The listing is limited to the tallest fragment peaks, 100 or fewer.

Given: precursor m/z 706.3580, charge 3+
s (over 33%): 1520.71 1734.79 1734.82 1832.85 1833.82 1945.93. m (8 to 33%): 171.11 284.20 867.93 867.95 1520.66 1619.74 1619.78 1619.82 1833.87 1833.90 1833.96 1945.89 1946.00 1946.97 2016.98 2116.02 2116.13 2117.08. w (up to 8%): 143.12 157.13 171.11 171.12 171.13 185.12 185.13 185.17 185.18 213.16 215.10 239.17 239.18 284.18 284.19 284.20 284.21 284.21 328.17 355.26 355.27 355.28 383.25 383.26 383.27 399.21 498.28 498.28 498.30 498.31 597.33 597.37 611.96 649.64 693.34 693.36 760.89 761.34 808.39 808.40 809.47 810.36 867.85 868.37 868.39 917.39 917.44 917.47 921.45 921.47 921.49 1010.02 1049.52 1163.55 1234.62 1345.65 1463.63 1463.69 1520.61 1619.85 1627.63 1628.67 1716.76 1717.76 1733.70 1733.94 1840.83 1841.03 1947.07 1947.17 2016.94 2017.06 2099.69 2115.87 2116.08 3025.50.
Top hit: VALVDVGNDANQLDENFRK [99%]
Mods: none
Elemental formula: C90H145N27O32
Mass error: -1.3 ppm
Bonds covered: 11 of 18
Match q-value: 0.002
Matched peaks: 693.36 is y5, 808.39 is y6 +D, 921.47 is y7 +L, 1049.52 is y8 +Q, 1234.62 is y10 +AN, 1463.69 is y12 +ND, 1520.71 is y13 +G, 1619.78 is y14 +V, 1734.82 is y15 +D, 1833.87 is y16 +V, 917.44 is y16++, 611.96 is y16+++, 1946.97 is y17 +L, 171.11 is b2 +VA, 284.20 is b3 +L, 383.26 is b4 +V, 498.30 is b5 +D, 597.37 is b6 +V, 1716.76 is y15-H2O, 1717.76 is y15-NH3, 143.12 is a2, 355.27 is a4

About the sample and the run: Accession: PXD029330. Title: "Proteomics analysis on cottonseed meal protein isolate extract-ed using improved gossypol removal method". The analysed material came from Gossypium hirsutum. Alkaline protein extraction and acid precipitation, then 0.34 M phosphoric acid in 95% ethanol gossypol removal. Filter-based trypsin digestion. Nano-LC C18, 75 min gradient, TripleTOF 6600 data-dependent acquisition, top 30 precursors. Experimental condition: material: cottonseed meal protein isolate; treatment: gossypol removal (phosphoric acid in ethanol). Digestion of the proteins employed trypsin. The experiment used TripleTOF 6600 as its mass spectrometer.